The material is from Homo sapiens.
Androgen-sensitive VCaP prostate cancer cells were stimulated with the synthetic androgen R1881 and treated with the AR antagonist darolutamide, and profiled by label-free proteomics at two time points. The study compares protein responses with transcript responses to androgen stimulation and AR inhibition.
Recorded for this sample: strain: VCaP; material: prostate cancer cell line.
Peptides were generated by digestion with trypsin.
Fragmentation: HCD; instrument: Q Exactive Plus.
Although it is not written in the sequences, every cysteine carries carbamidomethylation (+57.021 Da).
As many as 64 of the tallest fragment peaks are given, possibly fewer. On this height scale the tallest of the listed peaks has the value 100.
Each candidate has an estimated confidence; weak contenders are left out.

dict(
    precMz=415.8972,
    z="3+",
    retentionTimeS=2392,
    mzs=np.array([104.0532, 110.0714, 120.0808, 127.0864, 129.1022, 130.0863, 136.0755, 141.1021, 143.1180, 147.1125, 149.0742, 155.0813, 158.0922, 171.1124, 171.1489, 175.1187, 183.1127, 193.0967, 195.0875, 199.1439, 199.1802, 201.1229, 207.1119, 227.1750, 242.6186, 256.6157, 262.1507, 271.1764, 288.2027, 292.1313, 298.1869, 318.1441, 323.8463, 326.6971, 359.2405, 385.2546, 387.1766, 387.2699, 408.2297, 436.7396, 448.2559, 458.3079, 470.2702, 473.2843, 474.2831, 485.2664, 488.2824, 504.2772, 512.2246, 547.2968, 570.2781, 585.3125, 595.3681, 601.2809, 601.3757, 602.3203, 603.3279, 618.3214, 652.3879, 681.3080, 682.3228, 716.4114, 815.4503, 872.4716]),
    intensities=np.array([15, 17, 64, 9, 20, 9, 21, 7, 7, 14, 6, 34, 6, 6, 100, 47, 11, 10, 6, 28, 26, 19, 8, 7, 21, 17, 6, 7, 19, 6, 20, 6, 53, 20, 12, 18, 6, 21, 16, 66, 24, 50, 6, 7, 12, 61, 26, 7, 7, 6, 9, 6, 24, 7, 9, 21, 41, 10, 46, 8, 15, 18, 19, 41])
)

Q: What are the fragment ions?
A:
m/z 175.1187: y1 +R
m/z 474.2831: y3 +LW
m/z 815.4503: y6 +NQV
m/z 408.2297: y6^2
m/z 872.4716: y7 +G
m/z 436.7396: y7^2
m/z 485.2664: y8^2 +P
m/z 323.8463: y8^3
m/z 158.0922: y1-17
m/z 318.1441: int(YPG)
m/z 136.0755: Imm-Y

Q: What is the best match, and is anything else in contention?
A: LYPGNQVLWR
Estimated confidence: 90%
Alternative assignments: LYPGNQVWLR (10%)
The peaks leave doubt about the order of one residue pair.